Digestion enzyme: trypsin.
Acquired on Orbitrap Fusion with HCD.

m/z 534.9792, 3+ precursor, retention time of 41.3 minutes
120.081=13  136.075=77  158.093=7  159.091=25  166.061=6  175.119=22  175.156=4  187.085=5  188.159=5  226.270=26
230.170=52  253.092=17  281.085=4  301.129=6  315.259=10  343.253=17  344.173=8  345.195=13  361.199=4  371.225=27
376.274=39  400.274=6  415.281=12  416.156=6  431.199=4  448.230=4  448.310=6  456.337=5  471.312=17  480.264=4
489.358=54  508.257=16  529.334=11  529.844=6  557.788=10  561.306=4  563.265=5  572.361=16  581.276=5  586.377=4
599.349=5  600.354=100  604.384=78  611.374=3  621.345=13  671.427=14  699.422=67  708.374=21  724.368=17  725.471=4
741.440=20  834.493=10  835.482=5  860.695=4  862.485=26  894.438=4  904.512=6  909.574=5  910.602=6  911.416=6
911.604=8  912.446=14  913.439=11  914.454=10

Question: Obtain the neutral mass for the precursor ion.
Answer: From (m/z − 1.00728) × 3 we get 1601.916 Da.

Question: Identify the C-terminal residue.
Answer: Lysine, written K.

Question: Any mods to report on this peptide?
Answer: Yes. Reportable: a TMT 6/10/11-plex tag on the N-terminus, deamidation on N8 and a TMT 6/10/11-plex tag on K10.

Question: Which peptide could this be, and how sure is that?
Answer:
1) (tmt)-IGAEVYHN(deam)LK(tmt) [99%]

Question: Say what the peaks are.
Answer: 136.08 immonium Y | 230.17 cleaved tag | 253.09 internal HN(deam) | 301.13 internal YH | 315.26 a1 | 343.25 b1 | 371.23 y4++ | 376.27 y1 | 400.27 b2 | 416.16 internal YHN(deam) | 471.31 b3 | 489.36 y2 | 557.79 b8++ | 572.36 a4 | 586.38 y3-H2O | 600.35 b4 | 604.38 y3 | 671.43 a5 | 699.42 b5 | 741.44 y4 | 834.49 a6 | 862.49 b6 | 904.51 y5